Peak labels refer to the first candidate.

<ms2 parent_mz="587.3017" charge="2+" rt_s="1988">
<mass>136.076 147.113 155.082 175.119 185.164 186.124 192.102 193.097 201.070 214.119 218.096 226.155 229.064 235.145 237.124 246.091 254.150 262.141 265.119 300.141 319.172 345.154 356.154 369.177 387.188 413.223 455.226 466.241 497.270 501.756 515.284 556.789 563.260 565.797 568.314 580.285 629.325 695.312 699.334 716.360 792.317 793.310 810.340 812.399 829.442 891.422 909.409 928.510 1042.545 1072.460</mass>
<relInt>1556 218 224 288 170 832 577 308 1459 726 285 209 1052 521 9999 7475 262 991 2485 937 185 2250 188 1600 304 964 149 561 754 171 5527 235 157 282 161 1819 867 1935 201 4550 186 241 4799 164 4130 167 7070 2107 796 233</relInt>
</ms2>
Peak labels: 147.113 -> y1 +K, 262.141 -> y2 +D, 515.284 -> y5 +PGV, 629.325 -> y6 +N, 716.360 -> y7 +S, 829.442 -> y8 +I, 928.510 -> y9 +V, 1042.545 -> y10 +N, 246.091 -> b2 +MN, 497.270 -> y5-H2O, 699.334 -> y7-NH3, 229.064 -> b2-NH3, 218.096 -> a2, 155.082 -> int PG, 186.124 -> int NV-CO, 214.119 -> int NV, 254.150 -> int PGV, 356.154 -> int SNPG, 369.177 -> int PGVD
Matches: {"MNVISNPGVDK": 0.99}
Formula: C49H84N14O17S; Explained intensity: 45%; Bonds covered: 8 of 10; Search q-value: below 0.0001; Protein: Alkyl hydroperoxide reductase AhpD (ahpD, Q578J2); Position in protein: 105-115; Species: Brucella abortus
Probable second peptide in the scan: TYVDDNFSGR (2+, m/z 587.26): 175.119 -> y1, 265.119 -> b2, 319.172 -> y3, 466.241 -> y4, 580.285 -> y5, 695.312 -> y6, 810.340 -> y7, 909.409 -> y8

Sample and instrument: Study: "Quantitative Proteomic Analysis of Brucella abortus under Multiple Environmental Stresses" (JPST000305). Species: Brucella abortus. Experimental condition: strain: 104-M; material: cells. The digest was prepared with trypsin. Mass spectrometer: Q Exactive.